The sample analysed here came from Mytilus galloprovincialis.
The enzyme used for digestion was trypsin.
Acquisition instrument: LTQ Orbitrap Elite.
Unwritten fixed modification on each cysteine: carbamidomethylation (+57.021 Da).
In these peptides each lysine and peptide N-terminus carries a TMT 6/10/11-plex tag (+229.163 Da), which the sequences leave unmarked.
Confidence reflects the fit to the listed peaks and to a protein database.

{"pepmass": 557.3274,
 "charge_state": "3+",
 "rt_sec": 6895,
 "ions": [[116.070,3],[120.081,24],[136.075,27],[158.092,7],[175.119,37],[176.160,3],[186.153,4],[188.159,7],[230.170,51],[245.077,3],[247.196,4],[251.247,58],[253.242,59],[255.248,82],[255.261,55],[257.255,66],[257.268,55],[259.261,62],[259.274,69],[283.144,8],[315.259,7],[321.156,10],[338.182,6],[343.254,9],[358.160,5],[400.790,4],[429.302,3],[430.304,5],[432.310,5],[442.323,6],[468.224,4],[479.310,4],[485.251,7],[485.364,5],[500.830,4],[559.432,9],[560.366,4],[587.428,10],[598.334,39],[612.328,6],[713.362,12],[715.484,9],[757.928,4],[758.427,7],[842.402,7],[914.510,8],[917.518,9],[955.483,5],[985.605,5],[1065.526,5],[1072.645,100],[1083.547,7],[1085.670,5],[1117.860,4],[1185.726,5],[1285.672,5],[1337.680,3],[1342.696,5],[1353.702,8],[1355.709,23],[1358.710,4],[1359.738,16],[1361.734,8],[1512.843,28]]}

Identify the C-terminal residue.
Arginine, i.e. R.

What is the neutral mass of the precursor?
Multiplying (m/z − 1.00728) by 3 gives a neutral mass of 1668.960 Da.

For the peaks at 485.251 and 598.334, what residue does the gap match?
Spacing 113.083 -> leucine or isoleucine (L/I), residue mass 113.084.

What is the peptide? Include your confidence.
KQLEDIFYR - 99%

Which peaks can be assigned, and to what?
imm(F) 120.081 | imm(Y) 136.075 | y1-NH3 158.092 | y1 175.119 | tag ion 230.170 | y2-NH3 321.156 | y2 338.182 | int LED 358.160 | y3-NH3 468.224 | b4++ 479.310 | y3 485.251 | a1 559.432 | b1 587.428 | y4 598.334 | y5 713.362 | b2 715.484 | y6 842.402 | y7 955.483 | y8-H2O 1065.526 | b5 1072.645 | y8 1083.547 | b6 1185.726

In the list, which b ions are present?
b1, b2, b4, b5 and b6.

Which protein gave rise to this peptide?
Phospholipase D3/4 (MGAL_10B074330, A0A8B6CBA6), residues 458 to 466.

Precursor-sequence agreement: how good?
Calc. m/z 557.3274, error -0.1 ppm.

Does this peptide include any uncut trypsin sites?
Yes, 1; the enzyme did not cut after K1.